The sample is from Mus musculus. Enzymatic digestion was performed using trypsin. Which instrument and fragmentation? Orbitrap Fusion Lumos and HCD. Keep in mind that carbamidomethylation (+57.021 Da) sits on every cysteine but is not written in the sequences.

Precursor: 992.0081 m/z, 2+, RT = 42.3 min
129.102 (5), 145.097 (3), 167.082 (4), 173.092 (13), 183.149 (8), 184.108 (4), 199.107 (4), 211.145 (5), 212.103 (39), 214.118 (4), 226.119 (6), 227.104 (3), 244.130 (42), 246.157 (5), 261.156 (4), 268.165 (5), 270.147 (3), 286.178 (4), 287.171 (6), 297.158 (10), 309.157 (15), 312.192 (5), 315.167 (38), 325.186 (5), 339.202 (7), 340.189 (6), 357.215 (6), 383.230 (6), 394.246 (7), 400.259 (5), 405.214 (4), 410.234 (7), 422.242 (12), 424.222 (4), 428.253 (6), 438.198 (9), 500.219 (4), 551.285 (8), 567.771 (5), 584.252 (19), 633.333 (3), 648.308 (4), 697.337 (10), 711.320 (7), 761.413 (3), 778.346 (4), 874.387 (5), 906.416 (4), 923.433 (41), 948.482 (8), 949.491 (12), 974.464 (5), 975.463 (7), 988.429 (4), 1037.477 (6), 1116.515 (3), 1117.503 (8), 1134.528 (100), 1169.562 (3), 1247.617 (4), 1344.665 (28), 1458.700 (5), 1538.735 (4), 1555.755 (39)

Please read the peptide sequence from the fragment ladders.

The precursor ion (m/z 992.0081, charge 2+) has a neutral mass of 1982.002 Da.

y ladder, read from the C-terminal end, beginning with water plus a proton (19.018):
y2 261.156: +242.138 = a gap that fits E + L/I, or K + N (order open)
y3 424.222: +163.066 = Y
y4 584.252: +160.030 = C(+57.02)
y5 697.337: +113.085 = L/I
y7 923.433: +226.096 = a gap that fits E + P (order open)
y8 1037.477: +114.044 = N
y9 1134.528: +97.051 = P
y10 1247.617: +113.089 = L/I
y11 1344.665: +97.048 = P
y12 1458.700: +114.035 = N
y13 1555.755: +97.055 = P
Going from the last y ion to the whole peptide (MH+): 427.25 = a stretch of undetermined residues

b-ion series, N-terminus onward, starting at 1.007 (a proton):
b2 173.092: +172.085 = a gap that fits A + T (order open)
b3 244.130: +71.038 = A
b4 315.167: +71.037 = A
b5 428.253: +113.086 = L/I

Sequence with mass gaps: (172.085 Da)AALPNPLPN(226.096 Da)LCY(242.138 Da). Read L as L or I.

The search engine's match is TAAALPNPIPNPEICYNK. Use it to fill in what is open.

TA accounts for the 172.085 gap (calc. 172.085).
PE accounts for the 226.096 gap (calc. 226.095).
NK accounts for the 242.138 gap (calc. 242.138).
Total: 1981.993 Da calculated, 1982.002 Da from the precursor.

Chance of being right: 99%
Peak labels:
y1-H2O 129.102
a2 145.097
b2 173.092
int LP-CO 183.149
int PN-CO 184.108
int PE-CO 199.107
int LP 211.145
int PN 212.103
int AAA 214.118
b3-H2O 226.119
int PE 227.104
b3 244.130
y2 261.156
a4 287.171
b4-H2O 297.158
int PNP 309.157
b4 315.167
int LPN 325.186
int PEI 340.189
a5 400.259
int LPNP 422.242
y3 424.222
b5 428.253
int PNPE 438.198
int PEIC 500.219
int PNPEI 551.285
y9++ 567.771
y4 584.252
y5 697.337
int PNPEIC 711.320
y7-NH3 906.416
y7 923.433
y8 1037.477
y9-H2O 1116.515
y9-NH3 1117.503
y9 1134.528
y10 1247.617
y11 1344.665
y12 1458.700
y13-NH3 1538.735
y13 1555.755